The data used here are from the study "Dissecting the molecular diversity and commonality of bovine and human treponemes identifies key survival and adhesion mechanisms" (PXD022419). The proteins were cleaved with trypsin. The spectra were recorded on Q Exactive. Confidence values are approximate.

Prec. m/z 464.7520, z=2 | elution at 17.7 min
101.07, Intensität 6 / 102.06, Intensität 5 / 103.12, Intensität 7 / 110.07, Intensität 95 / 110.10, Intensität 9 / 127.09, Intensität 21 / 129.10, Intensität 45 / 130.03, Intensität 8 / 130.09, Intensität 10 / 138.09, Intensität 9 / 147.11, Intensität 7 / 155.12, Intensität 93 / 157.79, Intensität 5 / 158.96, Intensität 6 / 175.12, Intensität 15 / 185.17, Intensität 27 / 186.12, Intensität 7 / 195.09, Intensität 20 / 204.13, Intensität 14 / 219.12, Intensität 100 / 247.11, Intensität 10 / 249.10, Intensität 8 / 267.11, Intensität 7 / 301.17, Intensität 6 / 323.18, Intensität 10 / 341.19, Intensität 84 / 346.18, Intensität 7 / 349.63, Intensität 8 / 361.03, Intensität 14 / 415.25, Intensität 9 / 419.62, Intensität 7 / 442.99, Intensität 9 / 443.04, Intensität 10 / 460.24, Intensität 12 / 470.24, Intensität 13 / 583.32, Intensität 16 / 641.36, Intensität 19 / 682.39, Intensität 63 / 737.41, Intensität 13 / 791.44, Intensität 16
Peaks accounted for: y1 (147.11), y2 (204.13), y3 (341.19), y4 (470.24), y5 (583.32), y6 (682.39), b2 (247.11), b3 (346.18), y1-18 (129.10), y1-17 (130.09), y2-18 (186.12), y3-18 (323.18), a2 (219.12), internal HG (195.09), internal EH-18 (249.10), internal EH (267.11), imm E (102.06), imm H (110.07)
Putative IDs:
1) M[Oxidation]VVLEHGK | 99%
Mods: oxidation on M1
Molecular formula: C40H69N11O12S
Monoisotopic mass: 927.4848 Da
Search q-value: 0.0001
Protein match: ABC transporter domain-containing protein (HMPREF9195_02236, A0AA87TFK6)
Precursor neutral mass: 927.489 Da
Order taken from the database: M1-V2